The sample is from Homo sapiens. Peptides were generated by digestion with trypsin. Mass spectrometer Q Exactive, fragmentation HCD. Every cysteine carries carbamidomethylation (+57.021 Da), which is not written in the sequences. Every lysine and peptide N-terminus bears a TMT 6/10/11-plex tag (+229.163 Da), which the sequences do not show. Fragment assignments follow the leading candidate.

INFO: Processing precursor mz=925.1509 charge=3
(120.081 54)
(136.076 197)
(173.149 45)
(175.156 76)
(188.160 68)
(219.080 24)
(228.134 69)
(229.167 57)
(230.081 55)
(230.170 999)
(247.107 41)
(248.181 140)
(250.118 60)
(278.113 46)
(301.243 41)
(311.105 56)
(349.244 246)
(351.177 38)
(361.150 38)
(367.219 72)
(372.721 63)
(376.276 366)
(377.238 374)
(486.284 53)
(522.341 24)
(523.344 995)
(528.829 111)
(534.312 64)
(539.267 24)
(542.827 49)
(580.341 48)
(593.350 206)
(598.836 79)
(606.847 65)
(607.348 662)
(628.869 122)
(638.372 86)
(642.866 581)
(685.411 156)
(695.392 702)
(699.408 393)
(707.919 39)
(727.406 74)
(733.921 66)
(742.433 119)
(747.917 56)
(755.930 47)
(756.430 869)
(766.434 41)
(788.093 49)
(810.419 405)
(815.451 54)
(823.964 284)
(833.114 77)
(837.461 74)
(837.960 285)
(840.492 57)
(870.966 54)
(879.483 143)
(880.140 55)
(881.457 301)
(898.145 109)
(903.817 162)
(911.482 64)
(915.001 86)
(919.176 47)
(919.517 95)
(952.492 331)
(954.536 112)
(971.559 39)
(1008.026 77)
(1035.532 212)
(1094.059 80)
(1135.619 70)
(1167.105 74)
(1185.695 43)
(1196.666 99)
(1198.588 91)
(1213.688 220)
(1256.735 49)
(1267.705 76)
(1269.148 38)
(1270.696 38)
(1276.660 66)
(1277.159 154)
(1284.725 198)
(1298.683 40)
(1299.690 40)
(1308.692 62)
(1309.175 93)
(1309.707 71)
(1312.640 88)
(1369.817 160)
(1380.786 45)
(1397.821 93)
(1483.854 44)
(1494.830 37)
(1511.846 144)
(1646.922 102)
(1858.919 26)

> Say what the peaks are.
376.276 y1; 523.344 y2; 638.372 y3; 695.392 y4; 810.419 y5; 881.457 y6; 952.492 y7; 377.238 b1; 372.721 b4²⁺; 971.559 b6; 486.284 b6²⁺; 542.827 b7²⁺; 1213.688 b8; 607.348 b8²⁺; 1284.725 b9; 642.866 b9²⁺; 1397.821 b10; 699.408 b10²⁺; 1511.846 b11; 756.430 b11²⁺; 837.960 b12²⁺; 911.482 b13²⁺; 1035.532 y8-CH4SO; 1198.588 y9-CH4SO; 1312.640 y10-CH4SO; 727.406 b4-NH3; 840.492 b5-NH3; 954.536 b6-NH3; 534.312 b7-NH3²⁺; 1196.666 b8-NH3; 598.836 b8-NH3²⁺; 1267.705 b9-NH3; 1380.786 b10-NH3; 1494.830 b11-NH3; 747.917 b11-NH3²⁺; 349.244 a1; 1185.695 a8; 1256.735 a9; 1369.817 a10; 1483.854 a11; 903.817 p-CH4SO³⁺; 219.080 int M[+15.9949]A; 228.134 int LN; 250.118 int NY-CO; 278.113 int NY; 311.105 int YM[+15.9949]; 120.081 immonium F; 136.076 immonium Y; 230.170 whole tag

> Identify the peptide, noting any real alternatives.
* FPNRLNLEAINYM[+15.9949]AADGDFK - 99%

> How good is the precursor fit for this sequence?
The error is -0.1 ppm relative to the theoretical m/z of 925.1510.